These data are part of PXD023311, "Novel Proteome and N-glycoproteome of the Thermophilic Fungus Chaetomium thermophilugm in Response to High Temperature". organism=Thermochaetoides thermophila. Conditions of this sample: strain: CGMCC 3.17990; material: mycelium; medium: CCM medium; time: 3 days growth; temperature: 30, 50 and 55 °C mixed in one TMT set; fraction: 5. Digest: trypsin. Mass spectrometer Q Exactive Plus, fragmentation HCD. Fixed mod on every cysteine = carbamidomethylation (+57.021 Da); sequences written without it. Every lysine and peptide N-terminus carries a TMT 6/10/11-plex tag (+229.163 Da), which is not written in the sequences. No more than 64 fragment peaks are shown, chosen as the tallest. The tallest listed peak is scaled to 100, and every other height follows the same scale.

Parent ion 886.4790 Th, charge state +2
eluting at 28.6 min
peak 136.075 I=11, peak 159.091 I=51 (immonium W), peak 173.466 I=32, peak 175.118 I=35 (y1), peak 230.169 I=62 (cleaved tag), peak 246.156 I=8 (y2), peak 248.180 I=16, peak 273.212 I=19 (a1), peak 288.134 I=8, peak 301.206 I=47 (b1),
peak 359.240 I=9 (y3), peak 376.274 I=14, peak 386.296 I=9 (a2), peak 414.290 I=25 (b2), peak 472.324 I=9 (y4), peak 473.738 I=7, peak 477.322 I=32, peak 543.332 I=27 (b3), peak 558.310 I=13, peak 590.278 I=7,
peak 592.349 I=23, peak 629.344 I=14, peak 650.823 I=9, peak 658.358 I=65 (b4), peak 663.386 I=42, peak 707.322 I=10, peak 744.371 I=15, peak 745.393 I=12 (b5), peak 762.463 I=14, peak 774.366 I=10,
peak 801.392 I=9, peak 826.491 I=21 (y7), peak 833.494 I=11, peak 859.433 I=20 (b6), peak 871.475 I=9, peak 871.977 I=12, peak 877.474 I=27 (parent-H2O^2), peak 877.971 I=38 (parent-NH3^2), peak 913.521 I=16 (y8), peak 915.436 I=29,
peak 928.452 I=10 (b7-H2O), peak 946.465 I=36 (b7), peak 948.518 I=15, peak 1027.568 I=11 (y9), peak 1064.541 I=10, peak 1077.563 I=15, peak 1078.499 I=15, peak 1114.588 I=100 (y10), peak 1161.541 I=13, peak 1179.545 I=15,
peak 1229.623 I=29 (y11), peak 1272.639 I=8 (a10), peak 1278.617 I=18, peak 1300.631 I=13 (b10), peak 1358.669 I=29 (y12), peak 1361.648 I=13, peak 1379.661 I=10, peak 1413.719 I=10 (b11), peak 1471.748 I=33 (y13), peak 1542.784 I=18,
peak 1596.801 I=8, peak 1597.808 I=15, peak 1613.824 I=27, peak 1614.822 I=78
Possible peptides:
1) ALEDSNSPAWLLAR - confident, 99%
Modified residues: only the fixed ones | Molecular formula: C76[13C]4H127N20[15N]O24 | Precursor mass error: -1.9 ppm | Matched intensity: 56% | Backbone bonds with an ion: 11 of 13 | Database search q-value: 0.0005 | Organism: Chaetomium thermophilum | Neutral mass: 1770.943 Da